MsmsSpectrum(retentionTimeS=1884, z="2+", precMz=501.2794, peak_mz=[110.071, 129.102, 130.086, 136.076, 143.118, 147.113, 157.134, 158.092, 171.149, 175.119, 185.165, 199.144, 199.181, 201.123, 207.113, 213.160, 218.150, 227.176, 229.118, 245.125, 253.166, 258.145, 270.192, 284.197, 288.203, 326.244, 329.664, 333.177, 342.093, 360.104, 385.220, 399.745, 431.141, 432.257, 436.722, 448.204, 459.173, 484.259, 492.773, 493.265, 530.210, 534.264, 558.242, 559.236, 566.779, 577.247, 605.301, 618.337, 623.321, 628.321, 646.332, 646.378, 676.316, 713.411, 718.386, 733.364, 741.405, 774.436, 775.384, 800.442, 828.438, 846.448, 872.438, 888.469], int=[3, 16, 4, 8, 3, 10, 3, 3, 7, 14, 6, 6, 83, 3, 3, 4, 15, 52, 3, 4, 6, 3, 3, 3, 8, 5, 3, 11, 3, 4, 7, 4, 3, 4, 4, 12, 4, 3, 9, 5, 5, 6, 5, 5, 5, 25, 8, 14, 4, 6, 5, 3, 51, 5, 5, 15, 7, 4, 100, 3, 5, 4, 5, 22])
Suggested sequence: ILVVEDDAK
Confidence: secure, 99%
Formula: C44H76N10O16; Theoretical neutral mass: 1000.5441 Da; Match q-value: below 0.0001; From protein: Response regulator (SMUL_2798, A0AA86AQT8); Residues the ladder does not order: none
Ions assigned: y(1) (147.113); y(2) (218.150); y(3) (333.177); y(4) (448.204); y(5) (577.247); y(6) (676.316); y(7) (775.384); y(8) (888.469); b(2) (227.176); b(3) (326.244); y(1)-H2O (129.102); y(1)-NH3 (130.086); y(2)-NH3 (201.123); y(5)-H2O (559.236); a(2) (199.181); int VV-CO (171.149); int LV-CO (185.165); int VV (199.144); int LV (213.160); int VE (229.118); int EDD-H2O (342.093); int EDD (360.104); int EDDA (431.141); int VEDD (459.173)
Looks chimeric with: LRDWGISR (2+, m/z 501.78): y(1) (175.119); b(2) (270.192); b(3) (385.220); y(4) (432.257); y(5) (618.337); b(5) (628.321); y(6) (733.364); b(6) (741.405); b(7) (828.438)

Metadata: The study's record names Sulfurospirillum multivorans and Sulfurospirillum cavolei NBRC 109482. Digestion was done with trypsin. Mass spectrometer Orbitrap Fusion, fragmentation HCD.